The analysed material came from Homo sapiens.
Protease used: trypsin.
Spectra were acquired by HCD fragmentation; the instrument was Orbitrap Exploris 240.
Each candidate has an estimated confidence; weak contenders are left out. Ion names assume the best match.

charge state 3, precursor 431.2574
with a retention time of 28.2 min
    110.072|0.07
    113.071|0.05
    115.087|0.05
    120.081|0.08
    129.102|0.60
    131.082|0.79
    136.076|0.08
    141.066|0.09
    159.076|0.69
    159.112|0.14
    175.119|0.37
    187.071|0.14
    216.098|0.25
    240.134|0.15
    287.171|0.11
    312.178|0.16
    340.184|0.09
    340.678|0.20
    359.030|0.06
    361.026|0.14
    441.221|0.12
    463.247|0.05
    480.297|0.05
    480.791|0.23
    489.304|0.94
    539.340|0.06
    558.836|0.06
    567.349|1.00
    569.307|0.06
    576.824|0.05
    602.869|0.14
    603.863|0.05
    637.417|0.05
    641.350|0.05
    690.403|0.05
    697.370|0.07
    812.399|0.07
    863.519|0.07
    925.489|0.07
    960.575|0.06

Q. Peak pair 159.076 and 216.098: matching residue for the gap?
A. The difference is 57.022, which corresponds to glycine (G), residue mass 57.021.

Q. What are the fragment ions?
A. 110.07 Imm-H, 131.08 a2, 141.07 b2-H2O, 159.08 b2, 175.12 y1, 216.10 b3, 480.30 y8-H2O++, 480.79 y8-NH3++, 489.30 y8++, 558.84 y10-NH3++, 567.35 y10++, 602.87 y11++, 637.42 y5, 690.40 internal-PSRVIH, 863.52 y7-NH3, 960.58 y8-NH3

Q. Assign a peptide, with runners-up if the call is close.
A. SAGVPSRVIHIR [98%]